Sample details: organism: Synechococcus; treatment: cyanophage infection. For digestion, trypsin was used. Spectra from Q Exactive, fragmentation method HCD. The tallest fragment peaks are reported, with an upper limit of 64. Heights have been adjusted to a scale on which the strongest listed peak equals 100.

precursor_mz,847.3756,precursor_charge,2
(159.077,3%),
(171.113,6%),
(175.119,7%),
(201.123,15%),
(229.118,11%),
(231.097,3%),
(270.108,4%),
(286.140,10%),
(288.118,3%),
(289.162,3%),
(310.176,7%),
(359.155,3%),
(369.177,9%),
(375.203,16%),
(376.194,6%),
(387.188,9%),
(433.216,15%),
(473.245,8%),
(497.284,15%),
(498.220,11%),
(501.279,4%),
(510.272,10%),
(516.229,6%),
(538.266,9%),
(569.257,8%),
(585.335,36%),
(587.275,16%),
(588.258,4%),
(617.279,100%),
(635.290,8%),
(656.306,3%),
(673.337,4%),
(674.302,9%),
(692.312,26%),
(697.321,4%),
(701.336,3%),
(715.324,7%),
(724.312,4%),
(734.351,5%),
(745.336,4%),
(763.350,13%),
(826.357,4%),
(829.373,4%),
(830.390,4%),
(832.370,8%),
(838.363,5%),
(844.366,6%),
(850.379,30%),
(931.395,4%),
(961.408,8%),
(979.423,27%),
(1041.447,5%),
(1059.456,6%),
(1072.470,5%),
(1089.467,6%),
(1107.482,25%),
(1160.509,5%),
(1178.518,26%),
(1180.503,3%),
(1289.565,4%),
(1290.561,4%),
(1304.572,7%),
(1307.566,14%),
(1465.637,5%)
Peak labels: 159.077 int. GT, 171.113 int. LG, 175.119 y1, 201.123 a2, 229.118 b2, 231.097 int. TE, 270.108 int. GTE-H2O, 286.140 b3, 288.118 int. GTE, 289.162 y2, 359.155 int. GTEA, 369.177 b4-H2O, 376.194 y3, 387.188 b4, 433.216 y4, 498.220 b5-H2O, 516.229 b5, 569.257 b6-H2O, 617.279 y5-H2O, 635.290 y5, 674.302 y6-H2O, 692.312 y6, 697.321 b7-H2O, 715.324 b7, 724.312 y14-H2O(2+), 745.336 y7-H2O, 763.350 y7, 826.357 b8-H2O, 832.370 y8-H2O, 838.363 prec-H2O(2+), 844.366 b8, 850.379 y8, 931.395 b9, 961.408 y9-H2O, 979.423 y9, 1041.447 b11-H2O, 1059.456 b11, 1089.467 y10-H2O, 1107.482 y10, 1160.509 y11-H2O, 1178.518 y11, 1307.566 y12, 1465.637 y14
Interpretation: DLGTEAQESAGW(+15.99)GSNR (fairly confident)
Mods: oxidation on W12 | Chemical formula: C68H104N22O29 | Monoisotopic mass: 1692.7340 Da | Share of listed intensity explained: 74% | Precursor neutral mass: 1692.737 Da | Order taken from the database: D1-L2